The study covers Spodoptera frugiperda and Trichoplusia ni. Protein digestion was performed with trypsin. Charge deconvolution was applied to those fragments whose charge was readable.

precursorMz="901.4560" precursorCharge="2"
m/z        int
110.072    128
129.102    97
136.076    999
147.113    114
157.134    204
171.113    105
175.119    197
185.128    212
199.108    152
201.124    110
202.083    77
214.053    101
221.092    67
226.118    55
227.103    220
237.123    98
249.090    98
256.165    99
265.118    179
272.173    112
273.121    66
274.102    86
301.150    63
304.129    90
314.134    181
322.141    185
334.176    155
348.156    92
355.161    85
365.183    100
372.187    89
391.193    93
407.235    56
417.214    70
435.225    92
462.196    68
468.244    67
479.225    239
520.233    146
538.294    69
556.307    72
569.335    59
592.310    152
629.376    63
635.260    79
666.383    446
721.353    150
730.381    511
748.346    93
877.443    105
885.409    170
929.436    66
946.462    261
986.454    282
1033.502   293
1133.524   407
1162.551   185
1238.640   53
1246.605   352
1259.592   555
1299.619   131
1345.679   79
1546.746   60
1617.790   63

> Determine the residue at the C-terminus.
Arginine [R].

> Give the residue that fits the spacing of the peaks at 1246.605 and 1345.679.
Gap: 99.074 | Match: valine (V) | Residue mass: 99.068

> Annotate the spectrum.
175.119 -> y1 +R | 391.193 -> y3 +SE | 520.233 -> y4 +E | 635.260 -> y5 +D | 748.346 -> y6 +L | 885.409 -> y7 +H | 986.454 -> y8 +T | 1133.524 -> y9 +F | 1246.605 -> y10 +L | 1345.679 -> y11 +V | 1546.746 -> y13 +SN | 1617.790 -> y14 +A | 185.128 -> b2 +AI | 256.165 -> b3 +A | 556.307 -> b6 +SNV | 721.353 -> y12-H2O++ | 538.294 -> b6-H2O | 157.134 -> a2 | 273.121 -> int(ASN) | 301.150 -> int(SNV) | 372.187 -> int(ASNV) | 110.072 -> imm. H

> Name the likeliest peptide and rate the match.
AIASNVLFTHLDESER
Confidence: confident, 99%
Could also be: none in contention